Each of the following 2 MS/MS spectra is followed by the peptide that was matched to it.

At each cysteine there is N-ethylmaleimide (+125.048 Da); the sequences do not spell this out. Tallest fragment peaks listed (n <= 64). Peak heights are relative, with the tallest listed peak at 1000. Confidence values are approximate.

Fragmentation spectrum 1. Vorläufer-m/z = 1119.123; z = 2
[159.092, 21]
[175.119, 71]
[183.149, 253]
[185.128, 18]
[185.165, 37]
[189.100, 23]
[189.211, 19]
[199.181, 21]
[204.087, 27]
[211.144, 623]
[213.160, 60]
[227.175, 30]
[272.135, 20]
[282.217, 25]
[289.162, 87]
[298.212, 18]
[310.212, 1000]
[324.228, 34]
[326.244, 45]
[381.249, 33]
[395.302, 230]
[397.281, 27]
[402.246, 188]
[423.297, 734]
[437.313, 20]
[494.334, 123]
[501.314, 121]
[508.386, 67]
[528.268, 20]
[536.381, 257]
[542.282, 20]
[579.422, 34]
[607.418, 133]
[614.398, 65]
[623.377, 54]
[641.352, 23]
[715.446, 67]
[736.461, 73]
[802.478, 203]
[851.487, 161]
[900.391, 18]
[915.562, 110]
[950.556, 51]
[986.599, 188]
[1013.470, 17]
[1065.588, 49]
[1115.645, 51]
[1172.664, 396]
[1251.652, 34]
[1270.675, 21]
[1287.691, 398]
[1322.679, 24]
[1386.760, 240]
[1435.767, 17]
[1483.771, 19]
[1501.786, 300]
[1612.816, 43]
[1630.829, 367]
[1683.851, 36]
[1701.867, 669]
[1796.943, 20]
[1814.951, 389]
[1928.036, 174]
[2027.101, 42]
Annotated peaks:
- 175.119: y1 +R
- 289.162: y2 +N
- 402.246: y3 +L
- 501.314: y4 +V
- 614.398: y5 +L
- 715.446: y6 +T
- 802.478: y7 +S
- 915.562: y8 +L
- 986.599: y9 +A
- 1115.645: y10 +E
- 1172.664: y11 +G
- 1287.691: y12 +D
- 1386.760: y13 +V
- 1501.786: y14 +D
- 1630.829: y15 +E
- 1701.867: y16 +A
- 1814.951: y17 +I
- 1928.036: y18 +I
- 2027.101: y19 +V
- 211.144: b2 +PL
- 310.212: b3 +V
- 423.297: b4 +I
- 536.381: b5 +I
- 607.418: b6 +A
- 736.461: b7 +E
- 851.487: b8 +D
- 950.556: b9 +V
- 1065.588: b10 +D
- 1251.652: b12 +GE
- 1322.679: b13 +A
- 1435.767: b14 +L
- 272.135: y2-NH3
- 1270.675: y12-NH3
- 1483.771: y14-H2O
- 1612.816: y15-H2O
- 1683.851: y16-H2O
- 1796.943: y17-H2O
- 183.149: a2
- 282.217: a3
- 395.302: a4
- 508.386: a5
- 579.422: a6
- 185.128: int IA
- 185.165: int LV-CO
- 199.181: int II-CO
- 213.160: int LV
- 227.175: int II
- 298.212: int IIA
- 326.244: int LVI
- 397.281: int VIIA
What it could be: {"PLVIIAEDVDGEALSTLVLNR": "confident, 99%"}
PTMs: none
Backbone bonds with an ion: 19 of 20
Observed mass: 2236.231 Da
Residues whose order the peaks leave open: P1-L2

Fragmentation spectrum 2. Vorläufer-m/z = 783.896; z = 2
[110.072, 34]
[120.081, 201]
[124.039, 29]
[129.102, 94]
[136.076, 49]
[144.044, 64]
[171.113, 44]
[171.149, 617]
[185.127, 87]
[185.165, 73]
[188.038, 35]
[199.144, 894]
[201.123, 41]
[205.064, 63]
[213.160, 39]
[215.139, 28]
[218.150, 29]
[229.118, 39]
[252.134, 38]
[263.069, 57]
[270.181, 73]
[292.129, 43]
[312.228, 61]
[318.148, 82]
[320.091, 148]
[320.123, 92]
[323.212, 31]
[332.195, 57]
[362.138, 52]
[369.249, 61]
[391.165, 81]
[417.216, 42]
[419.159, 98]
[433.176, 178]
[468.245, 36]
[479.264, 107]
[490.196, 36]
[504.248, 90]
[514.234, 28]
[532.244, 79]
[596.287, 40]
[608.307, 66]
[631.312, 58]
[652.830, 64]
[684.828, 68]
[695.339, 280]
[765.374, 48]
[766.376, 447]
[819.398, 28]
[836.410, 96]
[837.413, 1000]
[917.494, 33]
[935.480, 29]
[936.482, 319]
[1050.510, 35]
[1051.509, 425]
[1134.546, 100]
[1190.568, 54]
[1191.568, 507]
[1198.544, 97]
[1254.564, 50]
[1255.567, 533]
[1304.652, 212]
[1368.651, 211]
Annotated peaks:
- 185.127: y1 +R(+10.01)
- 332.195: y2 +F
- 479.264: y3 +F
- 608.307: y4 +E
- 695.339: y5 +S
- 766.376: y6 +A
- 837.413: y7 +A
- 936.482: y8 +V
- 1051.509: y9 +D
- 1198.544: y10 +M(+15.99)
- 1255.567: y11 +G
- 1368.651: y12 +I
- 684.828: y12²⁺
- 199.144: b2 +VV
- 312.228: b3 +I
- 369.249: b4 +G
- 631.312: b6 +M(+15.99)D
- 819.398: y7-H2O
- 1134.546: y10-CH4SO
- 1191.568: y11-CH4SO
- 1304.652: y12-CH4SO
- 652.830: y12-CH4SO²⁺
- 171.149: a2
- 171.113: int IG
- 185.165: int VI-CO
- 205.064: int GM(+15.99)
- 213.160: int VI
- 263.069: int M(+15.99)D
- 270.181: int VIG
- 318.148: int IGM(+15.99)
- 320.091: int GM(+15.99)D
- 362.138: int M(+15.99)DV
- 417.216: int VIGM(+15.99)
- 419.159: int GM(+15.99)DV
- 433.176: int IGM(+15.99)D
- 120.081: imm F
What it could be: {"VVIGM(+15.99)DVAASEFFR(+10.01)": "confident, 99%"}
PTMs: oxidation on M5 and a heavy SILAC label on R14
Backbone bonds with an ion: 12 of 13
Observed mass: 1565.777 Da
Residues whose order the peaks leave open: none

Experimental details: Protease used: trypsin. Note that the data were acquired on Q Exactive HF with HCD fragmentation.